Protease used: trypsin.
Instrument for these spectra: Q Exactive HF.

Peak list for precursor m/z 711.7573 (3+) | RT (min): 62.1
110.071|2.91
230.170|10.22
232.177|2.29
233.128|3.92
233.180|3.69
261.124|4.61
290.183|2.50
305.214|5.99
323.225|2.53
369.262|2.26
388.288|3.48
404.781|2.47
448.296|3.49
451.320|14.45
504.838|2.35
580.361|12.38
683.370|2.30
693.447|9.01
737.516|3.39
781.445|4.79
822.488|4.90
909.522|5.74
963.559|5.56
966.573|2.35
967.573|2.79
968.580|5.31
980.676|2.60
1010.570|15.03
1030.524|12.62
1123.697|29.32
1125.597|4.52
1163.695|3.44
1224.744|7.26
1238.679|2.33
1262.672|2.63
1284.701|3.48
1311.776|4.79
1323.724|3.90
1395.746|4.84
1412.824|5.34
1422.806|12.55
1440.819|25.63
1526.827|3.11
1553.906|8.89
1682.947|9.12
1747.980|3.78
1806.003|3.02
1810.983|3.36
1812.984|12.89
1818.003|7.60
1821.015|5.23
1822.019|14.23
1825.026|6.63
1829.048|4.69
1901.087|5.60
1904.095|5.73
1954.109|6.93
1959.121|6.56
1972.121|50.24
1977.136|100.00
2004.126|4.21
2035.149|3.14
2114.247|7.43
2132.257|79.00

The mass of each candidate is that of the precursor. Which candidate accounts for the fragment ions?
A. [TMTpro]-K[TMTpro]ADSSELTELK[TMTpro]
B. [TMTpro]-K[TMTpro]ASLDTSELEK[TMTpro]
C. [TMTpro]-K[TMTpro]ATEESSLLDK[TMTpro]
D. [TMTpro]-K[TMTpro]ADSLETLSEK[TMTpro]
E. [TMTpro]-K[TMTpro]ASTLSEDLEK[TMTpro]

It is B, [TMTpro]-K[TMTpro]ASLDTSELEK[TMTpro]. Matched b and y ions per candidate: 7 for A, 19 for B, 6 for C, 9 for D and 11 for E.

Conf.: 99%
Identified fragments: b5 1123.697 | b8 1440.819 | y6 1010.570 | y1 451.320 | b8-18 1422.806 | y2 580.361 | b10 1682.947 | y3 693.447 | b9 1553.906 | b6 1224.744 | intact tag 305.214 | y5 909.522 | a8 1412.824 | y4 822.488 | b7 1311.776 | y7 1125.597 | b3(2+) 448.296 | b1 737.516 | b2(2+) 404.781 | b4(2+) 504.838 | y8 1238.679 | b1(2+) 369.262